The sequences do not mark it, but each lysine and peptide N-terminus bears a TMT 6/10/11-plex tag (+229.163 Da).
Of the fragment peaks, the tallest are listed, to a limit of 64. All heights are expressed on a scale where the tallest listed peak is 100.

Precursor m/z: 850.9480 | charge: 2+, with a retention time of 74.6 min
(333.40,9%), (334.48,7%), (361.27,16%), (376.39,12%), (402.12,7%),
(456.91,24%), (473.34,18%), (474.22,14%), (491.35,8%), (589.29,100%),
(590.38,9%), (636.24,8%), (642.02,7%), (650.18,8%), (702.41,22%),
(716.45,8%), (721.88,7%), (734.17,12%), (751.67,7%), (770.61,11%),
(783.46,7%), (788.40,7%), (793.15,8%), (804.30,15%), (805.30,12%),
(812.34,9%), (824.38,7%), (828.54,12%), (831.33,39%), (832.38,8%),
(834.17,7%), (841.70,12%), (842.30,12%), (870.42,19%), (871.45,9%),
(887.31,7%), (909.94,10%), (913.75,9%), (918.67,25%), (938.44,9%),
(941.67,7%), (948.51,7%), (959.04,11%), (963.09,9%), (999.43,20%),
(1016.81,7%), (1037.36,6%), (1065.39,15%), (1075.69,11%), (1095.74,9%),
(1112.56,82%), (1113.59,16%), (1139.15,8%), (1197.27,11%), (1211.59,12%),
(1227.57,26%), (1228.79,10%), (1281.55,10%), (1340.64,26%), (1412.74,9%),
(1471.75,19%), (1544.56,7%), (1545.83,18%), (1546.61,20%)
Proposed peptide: MLDIESFSFLNR - 99%
Mods: only the fixed ones | Monoisotopic mass: 1699.8806 Da | Error: +0.5 ppm | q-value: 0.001 | Source protein: RuvB-like 2 (RUVBL2, Q9Y230) | Peptide ends: one end was not made by the enzyme | Order not fixed by the main ion series: S8-F9, N11-R12
Interpreted peaks: {"361.27": "b(1)", "402.12": "y(3)", "474.22": "b(2)", "491.35": "y(8)-H2O++", "589.29": "b(3)", "590.38": "b(3) M+1", "636.24": "y(5)", "702.41": "b(4)", "783.46": "y(6)", "831.33": "b(5)", "832.38": "b(5) M+1", "870.42": "y(7)", "871.45": "y(7) M+1", "999.43": "y(8)", "1065.39": "b(7)", "1112.56": "y(9)", "1113.59": "y(9) M+1", "1227.57": "y(10)", "1281.55": "b(9)-H2O", "1340.64": "y(11)", "1412.74": "b(10)"}

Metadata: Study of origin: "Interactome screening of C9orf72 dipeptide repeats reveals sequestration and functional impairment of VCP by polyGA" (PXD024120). The sample comes from Homo sapiens. Biotin labelling of BioID2-DPR expressing HEK293T cells, streptavidin bead pull-down, on-bead trypsin digestion, C18 desalting, TMT labelling; 50 cm EASY-spray column, Orbitrap Fusion Lumos, MultiNotch MS3. The sample: strain: HEK293T; material: cells; extract: streptavidin pull-down of biotinylated proteins; mixed conditions: BioID2 alone, BioID2-polyGP, -polyGA, -polyPA, -polyGR, -polyPR, pools. Protease used: trypsin. The peptide ions were fragmented by CID; the mass spectrometer was Orbitrap Fusion Lumos. Fragment tolerance: 0.5 m/z.